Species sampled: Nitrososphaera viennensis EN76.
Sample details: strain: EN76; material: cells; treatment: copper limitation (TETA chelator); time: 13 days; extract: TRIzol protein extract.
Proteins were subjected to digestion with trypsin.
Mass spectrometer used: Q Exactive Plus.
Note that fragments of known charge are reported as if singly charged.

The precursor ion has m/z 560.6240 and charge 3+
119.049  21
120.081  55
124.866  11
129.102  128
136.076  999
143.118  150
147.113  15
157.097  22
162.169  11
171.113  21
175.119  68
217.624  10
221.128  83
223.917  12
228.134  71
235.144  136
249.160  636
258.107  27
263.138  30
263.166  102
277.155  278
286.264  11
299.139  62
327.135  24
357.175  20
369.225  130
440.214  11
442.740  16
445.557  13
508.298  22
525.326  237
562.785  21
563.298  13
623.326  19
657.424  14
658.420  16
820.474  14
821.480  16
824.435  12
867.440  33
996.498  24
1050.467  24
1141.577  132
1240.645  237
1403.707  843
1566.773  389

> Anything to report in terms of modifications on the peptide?
No reportable modification.

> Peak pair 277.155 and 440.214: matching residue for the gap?
That is a gap of 163.059, so it matches tyrosine (Y) (residue mass 163.063).

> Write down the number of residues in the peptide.
13 amino acid residues.

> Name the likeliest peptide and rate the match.
IYYVQEMIDRPPR
How sure: secure, 99%

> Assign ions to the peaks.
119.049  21 ?
120.081  55 ?
124.866  11 ?
129.102  128 ?
136.076  999 imm(Y)
143.118  150 ?
147.113  15 ?
157.097  22 ?
162.169  11 ?
171.113  21 ?
175.119  68 y_1
217.624  10 ?
221.128  83 ?
223.917  12 ?
228.134  71 internal VQ
235.144  136 internal YV-CO
249.160  636 a_2
258.107  27 internal QE
263.138  30 internal YV
263.166  102 y_4++
277.155  278 b_2
286.264  11 ?
299.139  62 internal YY-CO
327.135  24 internal YY
357.175  20 internal VQE
369.225  130 y_3
440.214  11 b_3
442.740  16 y_7++
445.557  13 ?
508.298  22 y_4-NH3
525.326  237 y_4
562.785  21 y_9-NH3++
563.298  13 ?
623.326  19 y_5-NH3
657.424  14 ?
658.420  16 ?
820.474  14 ?
821.480  16 ?
824.435  12 ?
867.440  33 ?
996.498  24 y_8-NH3
1050.467  24 ?
1141.577  132 y_9
1240.645  237 y_10
1403.707  843 y_11
1566.773  389 y_12

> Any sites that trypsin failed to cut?
No, none.

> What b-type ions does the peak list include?
b2 and b3.

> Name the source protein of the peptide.
Lysine biosynthesis enzyme (lysX2, A0A060HKA9), residues 168 to 180.

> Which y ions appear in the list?
y1, y3, y4, y7, y9, y10, y11 and y12.